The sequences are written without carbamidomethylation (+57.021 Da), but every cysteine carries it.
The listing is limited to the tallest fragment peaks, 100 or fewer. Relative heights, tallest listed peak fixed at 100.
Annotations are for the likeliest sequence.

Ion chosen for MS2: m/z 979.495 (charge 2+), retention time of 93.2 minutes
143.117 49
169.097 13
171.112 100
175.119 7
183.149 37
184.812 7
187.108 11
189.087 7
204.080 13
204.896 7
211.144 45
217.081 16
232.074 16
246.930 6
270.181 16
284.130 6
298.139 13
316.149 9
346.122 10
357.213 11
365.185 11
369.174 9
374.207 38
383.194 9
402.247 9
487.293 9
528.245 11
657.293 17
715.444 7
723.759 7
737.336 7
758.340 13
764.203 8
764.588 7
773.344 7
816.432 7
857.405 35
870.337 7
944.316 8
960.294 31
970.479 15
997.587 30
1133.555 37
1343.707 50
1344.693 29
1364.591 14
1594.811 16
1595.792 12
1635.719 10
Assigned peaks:
mz,ion
365.185,y3
528.245,y4
657.293,y5
758.340,y6
857.405,y7
970.479,y8
1133.555,y9
1343.707,y11
171.112,b2
270.181,b3
357.213,b4
143.117,a2
169.097,int VS-H2O
183.149,int PI-CO
187.108,int VS
189.087,int SE-CO
211.144,int PI
217.081,int SE
298.139,int VSE-H2O
316.149,int VSE
346.122,int SEE
374.207,int PIY
487.293,int PIYI
Peptide: AVVSEEPIYIVTEYMSK
Reliability: secure
Modifications: none | Matched intensity: 66% | From protein: Proto-oncogene tyrosine-protein kinase Src (SRC, P12931) | Position in protein: 330-346 | Species: Homo sapiens | Neutral mass: 1956.975 Da | Residues the ladder does not order: A1-V2, P7-I8, M15-K17

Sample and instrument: Organism(s): Homo sapiens. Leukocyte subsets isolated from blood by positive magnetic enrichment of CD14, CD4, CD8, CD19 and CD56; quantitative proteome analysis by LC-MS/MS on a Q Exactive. Experimental condition: clinical group: rheumatoid arthritis; material: CD56+ NK cells; method: LC-MS/MS Q Exactive. MS/MS fragmentation: HCD.